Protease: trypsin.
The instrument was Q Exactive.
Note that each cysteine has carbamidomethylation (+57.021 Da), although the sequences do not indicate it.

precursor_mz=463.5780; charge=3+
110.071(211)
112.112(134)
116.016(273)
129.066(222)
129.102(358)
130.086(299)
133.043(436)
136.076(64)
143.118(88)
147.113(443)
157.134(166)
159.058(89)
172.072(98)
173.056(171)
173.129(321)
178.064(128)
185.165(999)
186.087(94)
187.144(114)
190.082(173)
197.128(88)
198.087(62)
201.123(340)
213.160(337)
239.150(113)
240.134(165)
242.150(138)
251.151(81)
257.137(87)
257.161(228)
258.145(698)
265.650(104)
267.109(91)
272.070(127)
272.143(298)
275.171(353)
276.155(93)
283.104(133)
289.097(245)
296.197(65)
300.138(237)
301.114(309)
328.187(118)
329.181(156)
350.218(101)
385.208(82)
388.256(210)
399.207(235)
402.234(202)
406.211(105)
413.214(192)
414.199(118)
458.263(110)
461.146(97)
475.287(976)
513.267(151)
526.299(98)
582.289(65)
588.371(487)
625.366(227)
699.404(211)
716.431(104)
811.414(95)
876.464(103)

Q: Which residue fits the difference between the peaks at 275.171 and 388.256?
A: The distance between the peaks is 113.085, which fits the residue mass of leucine or isoleucine (L/I), 113.084.

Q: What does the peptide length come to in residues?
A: 12 residues long.

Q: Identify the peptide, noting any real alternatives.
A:
#1 LVDGQCQISLQK - 0.99

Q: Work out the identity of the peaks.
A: {"129.102": "y1-H2O", "130.086": "y1-NH3", "133.043": "C(cam) immonium", "147.113": "y1", "173.056": "int DG", "173.129": "int IS-CO", "185.165": "a2", "186.087": "int GQ", "201.123": "int IS", "213.160": "b2", "242.150": "int QI", "257.161": "y2-H2O", "258.145": "y2-NH3", "275.171": "y2", "289.097": "int QC", "301.114": "int DGQ", "328.187": "b3", "329.181": "int QIS", "385.208": "b4", "388.256": "y3", "458.263": "y4-NH3", "461.146": "int DGQC", "475.287": "y4", "513.267": "b5", "588.371": "y5", "699.404": "y6-NH3", "716.431": "y6", "876.464": "y7"}

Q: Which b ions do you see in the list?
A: b2, b3, b4 and b5.

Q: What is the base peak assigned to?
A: Peak at m/z 185.165, assigned a2: the first 2 residues (LV), charge 1+, minus CO.

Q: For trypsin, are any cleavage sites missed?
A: None.